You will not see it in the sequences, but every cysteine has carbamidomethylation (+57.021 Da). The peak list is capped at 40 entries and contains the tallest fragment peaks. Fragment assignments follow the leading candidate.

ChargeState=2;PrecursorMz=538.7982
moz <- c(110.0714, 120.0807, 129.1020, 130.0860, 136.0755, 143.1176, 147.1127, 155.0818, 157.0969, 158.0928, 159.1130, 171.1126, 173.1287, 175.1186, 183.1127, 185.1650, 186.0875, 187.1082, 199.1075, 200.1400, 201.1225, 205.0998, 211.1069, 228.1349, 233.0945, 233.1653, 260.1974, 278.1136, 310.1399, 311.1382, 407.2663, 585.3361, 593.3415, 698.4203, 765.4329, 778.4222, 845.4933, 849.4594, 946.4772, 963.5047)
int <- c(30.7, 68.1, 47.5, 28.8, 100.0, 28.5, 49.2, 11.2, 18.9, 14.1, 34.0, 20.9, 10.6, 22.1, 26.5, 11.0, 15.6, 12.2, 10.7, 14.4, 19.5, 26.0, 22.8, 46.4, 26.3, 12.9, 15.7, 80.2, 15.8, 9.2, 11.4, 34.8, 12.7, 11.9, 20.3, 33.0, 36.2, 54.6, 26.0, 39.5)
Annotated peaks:
147.1127,y(1)
260.1974,y(2)
407.2663,y(3)
593.3415,y(4)
778.4222,y(6)
849.4594,y(7)
963.5047,y(8)
228.1349,b(2)
129.1020,y(1)-H2O
130.0860,y(1)-NH3
946.4772,y(8)-NH3
211.1069,b(2)-NH3
200.1400,a(2)
120.0807,F immonium
Leading candidate: LNAGQWFLK
Chance of being right: 99%
Could also be: none close
Formula: C52H77N13O12; Theoretical neutral mass: 1075.5815 Da; Precursor error: +0.4 ppm; Intensity explained: 42%; Bond coverage: 7 of 8; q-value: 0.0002; Neutral mass: 1075.582 Da

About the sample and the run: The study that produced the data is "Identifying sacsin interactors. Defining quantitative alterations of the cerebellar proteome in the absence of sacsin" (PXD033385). Species in the dataset: Homo sapiens and Mus musculus. Conditions of this sample: strain: C57BL/6; material: cerebellum; genotype: wild type; extract: whole tissue lysate (8 M urea); method: Orbitrap Exploris 480. Peptides were generated by digestion with trypsin. The technique used to fragment the peptides was HCD.